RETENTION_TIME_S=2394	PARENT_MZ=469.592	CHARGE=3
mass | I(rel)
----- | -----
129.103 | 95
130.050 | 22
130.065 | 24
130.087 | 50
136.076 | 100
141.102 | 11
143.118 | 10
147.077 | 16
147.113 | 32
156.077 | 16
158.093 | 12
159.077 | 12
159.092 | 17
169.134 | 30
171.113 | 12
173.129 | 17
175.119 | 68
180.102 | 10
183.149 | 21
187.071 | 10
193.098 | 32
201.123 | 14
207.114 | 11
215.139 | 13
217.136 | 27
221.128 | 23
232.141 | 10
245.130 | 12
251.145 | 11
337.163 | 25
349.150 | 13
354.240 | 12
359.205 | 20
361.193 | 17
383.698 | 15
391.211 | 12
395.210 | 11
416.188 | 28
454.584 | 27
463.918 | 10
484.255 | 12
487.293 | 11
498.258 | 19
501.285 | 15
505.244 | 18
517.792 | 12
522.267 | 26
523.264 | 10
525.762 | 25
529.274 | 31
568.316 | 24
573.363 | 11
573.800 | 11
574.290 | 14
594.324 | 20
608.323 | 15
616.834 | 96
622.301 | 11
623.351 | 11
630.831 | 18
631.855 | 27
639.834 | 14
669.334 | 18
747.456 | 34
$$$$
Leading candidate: [Carbamidomethyl]-SDRLMSFRPIK (75%); SD[Carbamidomethyl]RLMSFRPIK (10%)
Fragment ions (first sequence): y1-H2O = 129.103, y1-NH3 = 130.087, y6 = 747.456, y1 = 147.113, b4 = 529.274, b3 = 416.188, y10^2 = 631.855, b8^2 = 525.762, b10^2 = 630.831, b9^2 = 574.290, int SFR = 391.211, y8-H2O^2 = 487.293, y10-NH3^2 = 623.351, prec-NH3^3 = 463.918

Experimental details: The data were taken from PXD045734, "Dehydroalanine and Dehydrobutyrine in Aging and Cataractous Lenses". Source species: Homo sapiens. The sample: material: lens fiber cells; extract: urea-insoluble fraction; lens region: inner nucleus. Cleavage enzyme: trypsin. Instrument: Q Exactive (fragmentation by HCD).